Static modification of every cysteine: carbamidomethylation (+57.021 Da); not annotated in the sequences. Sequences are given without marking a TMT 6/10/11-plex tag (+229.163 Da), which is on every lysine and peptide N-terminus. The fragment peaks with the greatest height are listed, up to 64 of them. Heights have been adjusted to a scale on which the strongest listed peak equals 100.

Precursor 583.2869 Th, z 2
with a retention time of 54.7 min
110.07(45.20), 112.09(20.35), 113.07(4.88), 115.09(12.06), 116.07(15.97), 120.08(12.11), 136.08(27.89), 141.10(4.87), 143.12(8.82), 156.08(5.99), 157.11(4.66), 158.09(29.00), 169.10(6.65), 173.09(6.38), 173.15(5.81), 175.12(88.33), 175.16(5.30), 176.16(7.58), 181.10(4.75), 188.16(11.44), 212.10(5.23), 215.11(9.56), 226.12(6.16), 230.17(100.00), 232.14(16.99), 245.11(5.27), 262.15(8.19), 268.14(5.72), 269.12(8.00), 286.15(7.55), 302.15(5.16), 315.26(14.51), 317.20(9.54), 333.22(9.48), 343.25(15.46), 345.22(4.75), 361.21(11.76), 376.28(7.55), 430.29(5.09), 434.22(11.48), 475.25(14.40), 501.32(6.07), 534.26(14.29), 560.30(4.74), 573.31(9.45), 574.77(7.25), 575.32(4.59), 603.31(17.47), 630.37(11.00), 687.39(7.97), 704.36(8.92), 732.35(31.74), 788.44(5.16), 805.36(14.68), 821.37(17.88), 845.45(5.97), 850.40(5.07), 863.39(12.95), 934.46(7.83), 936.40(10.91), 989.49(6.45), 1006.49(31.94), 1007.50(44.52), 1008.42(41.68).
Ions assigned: y1 (175.12), y3 (434.22), y6 (805.36), b1 (361.21), b2 (475.25), b3 (603.31), b4 (732.35), b5 (863.39), y1-H2O (157.11), y1-NH3 (158.09), y2-NH3 (286.15), a1 (333.22), a3 (575.32), a4 (704.36), parent-NH3^2 (574.77), imm. R-NH3 (112.09), whole tag (230.17)
Sequences that fit:
* MNQEMQR: almost certain
Modified residues: only the fixed ones; Formula: C43[13C]4H81N14[15N]O15S2; Calculated monoisotopic mass: 1164.5583 Da; Matched intensity: 42%; Source protein: Ferredoxin--NADP reductase (Synpcc7942_0978, Q31PL1); Precursor neutral mass: 1164.559 Da
Probable second peptide in the scan: LSAEGTGSGR (2+), giving y2 (232.14), b2 (430.29), b3 (501.32), y6 (534.26), b4 (630.37), b5 (687.39), b6 (788.44), y9 (821.37), b7 (845.45)

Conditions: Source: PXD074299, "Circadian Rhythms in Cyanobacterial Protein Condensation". The sample was obtained from Synechococcus elongatus PCC 7942 = FACHB-805. Conditions of this sample: strain: PCC 7942; time: dawn; extract: soluble supernatant fraction. The enzyme used for digestion was trypsin. Instrument and fragmentation method: Orbitrap Fusion Lumos, HCD.